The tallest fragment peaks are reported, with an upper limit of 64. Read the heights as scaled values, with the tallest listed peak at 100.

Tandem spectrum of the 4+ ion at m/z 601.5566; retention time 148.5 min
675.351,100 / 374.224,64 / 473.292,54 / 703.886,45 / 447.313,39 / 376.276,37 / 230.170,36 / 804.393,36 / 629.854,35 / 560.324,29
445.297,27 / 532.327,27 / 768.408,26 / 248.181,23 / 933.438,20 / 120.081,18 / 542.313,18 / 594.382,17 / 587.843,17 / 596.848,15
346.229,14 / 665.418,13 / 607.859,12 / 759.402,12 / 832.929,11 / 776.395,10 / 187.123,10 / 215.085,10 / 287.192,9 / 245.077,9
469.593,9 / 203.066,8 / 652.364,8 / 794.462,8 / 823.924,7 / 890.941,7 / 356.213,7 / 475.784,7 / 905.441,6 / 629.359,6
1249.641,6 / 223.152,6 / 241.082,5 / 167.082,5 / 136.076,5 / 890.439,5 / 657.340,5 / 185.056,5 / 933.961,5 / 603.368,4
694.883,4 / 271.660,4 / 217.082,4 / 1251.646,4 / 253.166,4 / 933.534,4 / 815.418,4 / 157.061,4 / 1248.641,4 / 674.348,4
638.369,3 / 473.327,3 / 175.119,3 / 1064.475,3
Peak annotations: 376.276 -> y1 +K[+229.1629], 447.313 -> y2 +A, 594.382 -> y3 +F, 665.418 -> y4 +A, 794.462 -> y5 +E, 475.784 -> y6++ +R, 532.327 -> y7++ +L, 596.848 -> y8++ +E, 287.192 -> b1 +[+229.1629]-G, 374.224 -> b2 +S, 473.292 -> b3 +V, 560.324 -> b4 +S, 675.351 -> b5 +D, 804.393 -> b6 +E, 933.438 -> b7 +E, 1064.475 -> b8 +M, 933.534 -> y6-NH3, 587.843 -> y8-H2O++, 356.213 -> b2-H2O, 542.313 -> b4-H2O, 657.340 -> b5-H2O, 346.229 -> a2, 445.297 -> a3, 776.395 -> a6, 905.441 -> a7, 185.056 -> internal-SD-H2O, 203.066 -> internal-SD, 217.082 -> internal-DE-CO, 245.077 -> internal-DE, 120.081 -> imm F, 230.170 -> tag ion
Assignment: [+229.1629]-GSVSDEEMM[+15.9949]ELREAFAK[+229.1629] (90%); alternatively [+229.1629]-GSVSDEEM[+15.9949]MELREAFAK[+229.1629] (10%)
Same sequence; the site is what is uncertain.
Modified residues: a TMT 6/10/11-plex tag on the N-terminus, oxidation on M9 and a TMT 6/10/11-plex tag on K17 | Elemental formula: C96[13C]8H169N23[15N]2O35S2 | Monoisotopic mass: 2402.1863 Da | Error: +4.6 ppm | Bonds covered: 16 of 16 | Species: Homo sapiens

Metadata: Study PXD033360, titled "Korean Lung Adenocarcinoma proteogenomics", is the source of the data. Organism: Homo sapiens. Recorded for this sample: material: lung tissue; clinical group: never-smoker lung adenocarcinoma without EGFR or ALK alteration; extract: tryptic peptides, high-pH reversed-phase fraction, global proteome; fraction: 10. The digestion used trypsin. Spectra were acquired by HCD fragmentation; the instrument was Q Exactive.